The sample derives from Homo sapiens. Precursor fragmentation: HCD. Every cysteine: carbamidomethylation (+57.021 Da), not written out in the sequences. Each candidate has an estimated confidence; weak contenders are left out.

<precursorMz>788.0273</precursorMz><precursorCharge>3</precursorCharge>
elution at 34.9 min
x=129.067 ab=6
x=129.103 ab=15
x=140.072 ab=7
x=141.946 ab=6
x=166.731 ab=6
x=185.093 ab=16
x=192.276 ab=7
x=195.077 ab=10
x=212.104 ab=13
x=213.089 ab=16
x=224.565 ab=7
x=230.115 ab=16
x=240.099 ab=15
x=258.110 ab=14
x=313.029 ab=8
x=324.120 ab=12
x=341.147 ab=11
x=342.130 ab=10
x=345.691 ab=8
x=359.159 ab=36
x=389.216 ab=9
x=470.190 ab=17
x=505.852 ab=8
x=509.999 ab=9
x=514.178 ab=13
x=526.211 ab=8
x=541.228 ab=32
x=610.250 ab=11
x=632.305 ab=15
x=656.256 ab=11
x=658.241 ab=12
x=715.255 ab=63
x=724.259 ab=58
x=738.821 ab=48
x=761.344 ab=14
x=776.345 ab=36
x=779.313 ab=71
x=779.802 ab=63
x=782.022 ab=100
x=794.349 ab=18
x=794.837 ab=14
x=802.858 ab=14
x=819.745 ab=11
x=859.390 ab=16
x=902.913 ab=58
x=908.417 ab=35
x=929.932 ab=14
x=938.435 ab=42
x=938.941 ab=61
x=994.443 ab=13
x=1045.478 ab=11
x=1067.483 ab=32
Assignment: QTEQASLQSENTHFENENQK, probability 0.99
Modified residues: none; Formula: C96H148N30O40; Calculated monoisotopic mass: 2361.0469 Da; Precursor mass error: +5.6 ppm; Matched intensity: 54%; Organism: Homo sapiens
Peak annotations: 129.103 y1-H2O, 212.104 b2-H2O, 213.089 b2-NH3, 230.115 b2, 240.099 internal EQ-H2O, 258.110 internal EQ, 341.147 b3-H2O, 342.130 b3-NH3, 359.159 b3, 389.216 y3, 470.190 b4-NH3, 541.228 b5-NH3, 632.305 y5, 738.821 y12^2, 761.344 y6, 782.022 precursor-H2O^3, 794.349 y13-NH3^2, 802.858 y13^2, 859.390 y14^2, 902.913 y15^2, 908.417 y7, 938.435 y16^2, 938.941 y16^2+i, 1045.478 y8